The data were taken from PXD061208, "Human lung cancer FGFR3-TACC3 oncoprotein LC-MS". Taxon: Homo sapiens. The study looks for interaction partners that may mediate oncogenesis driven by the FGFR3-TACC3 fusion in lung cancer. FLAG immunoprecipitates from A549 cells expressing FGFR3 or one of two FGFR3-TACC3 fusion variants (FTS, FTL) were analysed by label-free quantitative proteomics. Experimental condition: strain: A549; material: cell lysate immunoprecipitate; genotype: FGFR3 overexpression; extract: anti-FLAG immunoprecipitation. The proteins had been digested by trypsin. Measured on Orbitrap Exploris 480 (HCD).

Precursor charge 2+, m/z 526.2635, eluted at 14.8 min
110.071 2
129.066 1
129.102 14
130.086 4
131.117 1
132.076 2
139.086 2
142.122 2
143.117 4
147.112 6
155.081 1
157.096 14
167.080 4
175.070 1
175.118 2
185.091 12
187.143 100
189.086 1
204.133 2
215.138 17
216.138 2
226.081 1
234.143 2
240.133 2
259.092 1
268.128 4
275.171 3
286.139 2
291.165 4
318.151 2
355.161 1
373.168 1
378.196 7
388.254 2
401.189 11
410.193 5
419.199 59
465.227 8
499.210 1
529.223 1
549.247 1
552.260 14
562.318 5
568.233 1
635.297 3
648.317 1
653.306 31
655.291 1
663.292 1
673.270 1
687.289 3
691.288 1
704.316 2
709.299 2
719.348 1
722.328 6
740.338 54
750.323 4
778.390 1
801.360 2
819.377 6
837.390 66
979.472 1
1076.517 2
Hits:
1. TLPSTSSSGSK - 99%
PTMs: none; Bond coverage: 9 of 10; Protein match: Nuclear factor 1 C-type (NFIC, P08651); Location: 270-280; Stretches of unproven order: T1-L2
Peak assignments: y(1)-H2O 129.10 | y(1)-NH3 130.09 | y(1) 147.11 | int(PS-CO) 157.10 | int(PS-H2O) 167.08 | int(SS) 175.07 | int(PS) 185.09 | a(2) 187.14 | int(ST) 189.09 | b(2) 215.14 | y(2) 234.14 | int(PST-H2O) 268.13 | int(PST) 286.14 | y(3) 291.17 | y(7)-H2O²⁺ 318.15 | int(PSTS) 373.17 | y(4) 378.20 | y(9)-H2O²⁺ 410.19 | y(9)²⁺ 419.20 | y(5) 465.23 | y(6) 552.26 | y(7)-H2O 635.30 | y(7) 653.31 | y(8)-H2O 722.33 | y(8) 740.34 | y(9)-H2O 819.38 | y(9) 837.39
Further peaks fit a co-eluting peptide: NQEKPSNSESSLGAK/3 at m/z 525.92, with y(3) 275.17 | y(4) 388.25 | y(6) 562.32 | y(8) 778.39 | y(11) 1076.52